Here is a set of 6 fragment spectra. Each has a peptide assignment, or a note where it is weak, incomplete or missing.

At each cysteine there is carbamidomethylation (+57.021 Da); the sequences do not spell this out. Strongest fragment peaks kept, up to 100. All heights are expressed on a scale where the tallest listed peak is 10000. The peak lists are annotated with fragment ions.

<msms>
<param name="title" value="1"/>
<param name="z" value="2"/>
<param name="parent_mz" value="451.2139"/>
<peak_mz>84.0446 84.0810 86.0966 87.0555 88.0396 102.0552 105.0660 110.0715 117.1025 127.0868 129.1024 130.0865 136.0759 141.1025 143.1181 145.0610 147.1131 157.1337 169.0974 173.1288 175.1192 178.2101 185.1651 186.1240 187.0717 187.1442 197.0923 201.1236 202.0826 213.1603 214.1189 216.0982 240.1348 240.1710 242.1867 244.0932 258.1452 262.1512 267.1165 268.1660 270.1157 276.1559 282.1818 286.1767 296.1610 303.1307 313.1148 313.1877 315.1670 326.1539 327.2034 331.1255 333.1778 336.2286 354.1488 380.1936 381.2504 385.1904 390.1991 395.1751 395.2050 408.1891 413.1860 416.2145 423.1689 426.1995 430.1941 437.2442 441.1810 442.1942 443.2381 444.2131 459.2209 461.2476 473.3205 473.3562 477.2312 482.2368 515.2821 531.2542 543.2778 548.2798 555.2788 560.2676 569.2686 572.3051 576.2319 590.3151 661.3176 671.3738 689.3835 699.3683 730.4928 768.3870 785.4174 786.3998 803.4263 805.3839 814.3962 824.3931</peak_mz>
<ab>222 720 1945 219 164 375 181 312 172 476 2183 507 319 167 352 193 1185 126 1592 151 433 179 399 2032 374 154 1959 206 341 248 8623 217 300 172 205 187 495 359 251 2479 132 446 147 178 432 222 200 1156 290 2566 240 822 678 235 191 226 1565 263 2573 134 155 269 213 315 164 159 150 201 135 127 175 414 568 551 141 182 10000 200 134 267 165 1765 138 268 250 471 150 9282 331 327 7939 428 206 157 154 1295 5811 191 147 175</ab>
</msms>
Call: unassigned

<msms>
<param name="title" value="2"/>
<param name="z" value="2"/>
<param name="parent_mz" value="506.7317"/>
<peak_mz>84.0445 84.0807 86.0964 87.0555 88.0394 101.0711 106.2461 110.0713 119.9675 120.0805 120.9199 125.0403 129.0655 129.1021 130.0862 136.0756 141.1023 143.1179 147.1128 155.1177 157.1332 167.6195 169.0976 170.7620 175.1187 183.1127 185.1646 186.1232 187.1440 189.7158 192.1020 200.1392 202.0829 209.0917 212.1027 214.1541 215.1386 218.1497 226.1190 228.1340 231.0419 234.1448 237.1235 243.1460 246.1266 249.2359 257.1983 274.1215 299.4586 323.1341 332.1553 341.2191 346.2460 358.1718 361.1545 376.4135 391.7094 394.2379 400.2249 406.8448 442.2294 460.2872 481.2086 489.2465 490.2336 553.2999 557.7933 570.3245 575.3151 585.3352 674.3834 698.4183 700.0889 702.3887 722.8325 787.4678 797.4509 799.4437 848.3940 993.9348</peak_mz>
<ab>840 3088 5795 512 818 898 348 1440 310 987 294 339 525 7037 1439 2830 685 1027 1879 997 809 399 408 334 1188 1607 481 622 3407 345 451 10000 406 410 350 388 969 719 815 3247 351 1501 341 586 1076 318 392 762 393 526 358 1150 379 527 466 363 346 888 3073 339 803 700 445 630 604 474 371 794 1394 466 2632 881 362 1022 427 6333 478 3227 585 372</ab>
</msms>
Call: none found

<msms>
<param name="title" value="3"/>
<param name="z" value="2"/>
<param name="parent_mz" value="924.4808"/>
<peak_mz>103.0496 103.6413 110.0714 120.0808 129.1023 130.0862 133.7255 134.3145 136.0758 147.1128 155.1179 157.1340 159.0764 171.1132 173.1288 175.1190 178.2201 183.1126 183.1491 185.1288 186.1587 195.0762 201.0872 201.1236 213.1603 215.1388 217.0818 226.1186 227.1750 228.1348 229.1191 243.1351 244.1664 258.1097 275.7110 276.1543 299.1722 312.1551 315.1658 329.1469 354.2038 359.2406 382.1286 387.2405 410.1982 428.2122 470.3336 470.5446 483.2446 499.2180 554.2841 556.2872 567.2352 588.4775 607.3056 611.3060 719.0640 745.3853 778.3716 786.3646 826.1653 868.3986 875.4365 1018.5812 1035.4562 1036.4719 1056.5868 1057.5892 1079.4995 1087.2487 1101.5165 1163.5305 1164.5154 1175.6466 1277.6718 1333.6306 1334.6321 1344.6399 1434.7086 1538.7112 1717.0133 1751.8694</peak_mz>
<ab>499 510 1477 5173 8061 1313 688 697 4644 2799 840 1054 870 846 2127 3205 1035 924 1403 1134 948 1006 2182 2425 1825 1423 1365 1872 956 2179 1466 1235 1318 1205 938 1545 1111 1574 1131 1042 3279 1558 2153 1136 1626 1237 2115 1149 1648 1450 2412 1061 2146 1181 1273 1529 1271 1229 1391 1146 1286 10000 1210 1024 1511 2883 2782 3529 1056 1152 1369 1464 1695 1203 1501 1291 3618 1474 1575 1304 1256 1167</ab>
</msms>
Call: unassigned

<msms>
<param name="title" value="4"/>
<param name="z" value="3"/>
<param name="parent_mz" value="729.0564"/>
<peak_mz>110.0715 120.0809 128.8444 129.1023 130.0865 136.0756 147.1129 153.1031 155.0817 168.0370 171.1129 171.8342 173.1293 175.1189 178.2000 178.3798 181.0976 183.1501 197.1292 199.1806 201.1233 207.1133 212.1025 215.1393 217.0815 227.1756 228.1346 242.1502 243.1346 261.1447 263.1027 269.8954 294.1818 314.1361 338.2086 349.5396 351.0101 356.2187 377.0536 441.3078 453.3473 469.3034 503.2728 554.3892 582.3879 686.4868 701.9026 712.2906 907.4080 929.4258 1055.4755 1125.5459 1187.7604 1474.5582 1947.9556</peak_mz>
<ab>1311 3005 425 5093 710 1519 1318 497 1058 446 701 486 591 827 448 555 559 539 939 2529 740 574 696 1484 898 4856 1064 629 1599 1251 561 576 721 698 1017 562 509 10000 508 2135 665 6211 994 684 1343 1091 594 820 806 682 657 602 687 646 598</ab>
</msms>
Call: none found

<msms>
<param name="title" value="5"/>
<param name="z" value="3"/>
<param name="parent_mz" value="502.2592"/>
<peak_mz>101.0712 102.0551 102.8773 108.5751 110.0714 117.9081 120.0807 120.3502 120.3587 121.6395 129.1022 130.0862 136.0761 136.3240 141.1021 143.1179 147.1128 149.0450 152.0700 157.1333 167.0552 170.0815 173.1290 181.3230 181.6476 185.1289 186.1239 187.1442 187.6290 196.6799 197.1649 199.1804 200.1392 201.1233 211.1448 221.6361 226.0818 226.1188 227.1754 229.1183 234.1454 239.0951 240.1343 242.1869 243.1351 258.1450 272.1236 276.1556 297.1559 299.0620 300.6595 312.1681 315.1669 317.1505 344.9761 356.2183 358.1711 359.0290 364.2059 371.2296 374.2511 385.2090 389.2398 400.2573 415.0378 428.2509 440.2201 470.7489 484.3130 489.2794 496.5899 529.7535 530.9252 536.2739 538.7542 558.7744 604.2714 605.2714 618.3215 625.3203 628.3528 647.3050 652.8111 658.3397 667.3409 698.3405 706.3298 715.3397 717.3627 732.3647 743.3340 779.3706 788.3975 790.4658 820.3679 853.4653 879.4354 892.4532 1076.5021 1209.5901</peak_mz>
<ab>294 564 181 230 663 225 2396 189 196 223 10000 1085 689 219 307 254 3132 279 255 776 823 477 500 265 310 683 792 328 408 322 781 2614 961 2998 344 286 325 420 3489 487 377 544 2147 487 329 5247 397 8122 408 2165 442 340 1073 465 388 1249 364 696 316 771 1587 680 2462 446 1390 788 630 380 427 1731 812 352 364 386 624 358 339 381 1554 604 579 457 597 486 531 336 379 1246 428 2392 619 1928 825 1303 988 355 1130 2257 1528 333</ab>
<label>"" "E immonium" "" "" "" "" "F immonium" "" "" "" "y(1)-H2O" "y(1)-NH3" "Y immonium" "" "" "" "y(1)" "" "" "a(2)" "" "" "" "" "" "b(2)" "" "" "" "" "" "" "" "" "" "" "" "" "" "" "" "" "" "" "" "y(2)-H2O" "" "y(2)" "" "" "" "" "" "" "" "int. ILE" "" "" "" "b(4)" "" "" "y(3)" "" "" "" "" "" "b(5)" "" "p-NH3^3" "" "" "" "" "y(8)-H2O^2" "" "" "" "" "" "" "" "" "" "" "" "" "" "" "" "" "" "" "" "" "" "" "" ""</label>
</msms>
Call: ALVSLY[+79.9663]EFILEK (75%) or ALVS[+79.9663]LYEFILEK (20%)
Positional isomers that this scan does not fully resolve.

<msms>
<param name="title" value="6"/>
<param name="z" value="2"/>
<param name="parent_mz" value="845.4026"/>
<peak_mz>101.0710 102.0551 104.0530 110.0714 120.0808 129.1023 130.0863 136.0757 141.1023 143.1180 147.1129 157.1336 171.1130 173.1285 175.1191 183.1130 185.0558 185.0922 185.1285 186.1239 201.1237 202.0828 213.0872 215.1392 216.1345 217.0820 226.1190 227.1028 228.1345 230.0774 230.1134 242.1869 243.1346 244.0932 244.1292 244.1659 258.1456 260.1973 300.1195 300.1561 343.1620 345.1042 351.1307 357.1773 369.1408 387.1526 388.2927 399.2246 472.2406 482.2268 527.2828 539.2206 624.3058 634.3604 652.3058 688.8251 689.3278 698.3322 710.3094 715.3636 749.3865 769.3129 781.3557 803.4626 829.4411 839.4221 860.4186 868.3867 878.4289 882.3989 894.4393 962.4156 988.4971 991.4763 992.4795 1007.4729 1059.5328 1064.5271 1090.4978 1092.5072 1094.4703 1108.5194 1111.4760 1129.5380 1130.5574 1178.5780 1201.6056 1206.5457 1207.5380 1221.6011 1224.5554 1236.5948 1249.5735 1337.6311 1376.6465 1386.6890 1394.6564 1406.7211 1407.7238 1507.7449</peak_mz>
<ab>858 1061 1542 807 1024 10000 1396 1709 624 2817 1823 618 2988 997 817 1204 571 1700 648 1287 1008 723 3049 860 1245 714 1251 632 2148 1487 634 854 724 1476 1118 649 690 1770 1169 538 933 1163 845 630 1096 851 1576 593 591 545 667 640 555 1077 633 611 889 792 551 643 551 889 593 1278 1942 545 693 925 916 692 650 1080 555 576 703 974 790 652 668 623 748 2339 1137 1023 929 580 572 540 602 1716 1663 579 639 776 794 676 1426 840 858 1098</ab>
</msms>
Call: no reliable match

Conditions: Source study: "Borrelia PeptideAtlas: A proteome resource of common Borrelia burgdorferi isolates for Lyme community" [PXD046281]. This one is from Borreliella burgdorferi.